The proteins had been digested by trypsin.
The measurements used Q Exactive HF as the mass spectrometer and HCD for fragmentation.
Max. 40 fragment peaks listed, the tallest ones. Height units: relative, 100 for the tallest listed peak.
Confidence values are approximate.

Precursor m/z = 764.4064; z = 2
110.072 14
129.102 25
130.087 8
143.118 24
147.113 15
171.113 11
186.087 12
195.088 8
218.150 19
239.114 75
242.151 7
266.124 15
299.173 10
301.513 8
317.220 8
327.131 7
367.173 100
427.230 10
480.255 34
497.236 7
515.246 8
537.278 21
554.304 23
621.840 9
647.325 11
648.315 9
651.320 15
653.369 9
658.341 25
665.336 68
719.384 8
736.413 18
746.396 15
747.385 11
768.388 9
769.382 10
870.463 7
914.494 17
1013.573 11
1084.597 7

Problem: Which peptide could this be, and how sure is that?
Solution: AVDGTAVKQPEDVAK
P(correct): 99%

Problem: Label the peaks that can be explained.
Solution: y6 (658.341); y1-H2O (129.102); a2 (143.118); y2 (218.150); y8 (914.494); y1 (147.113); b2 (171.113); b13-NH3++ (647.325); y12++ (621.840); y7-H2O (768.388); b6 (515.246); y3 (317.220); y1-NH3 (130.087); b9 (870.463); y10 (1084.597); b6-H2O (497.236)

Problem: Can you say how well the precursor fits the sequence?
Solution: Theory gives m/z 764.4043; the error is then +2.8 ppm.

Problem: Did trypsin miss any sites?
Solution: missed=1; after K8.

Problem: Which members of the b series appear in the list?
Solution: b2, b6 and b9.

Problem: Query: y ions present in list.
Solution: y1, y2, y3, y6, y8, y10 and y12.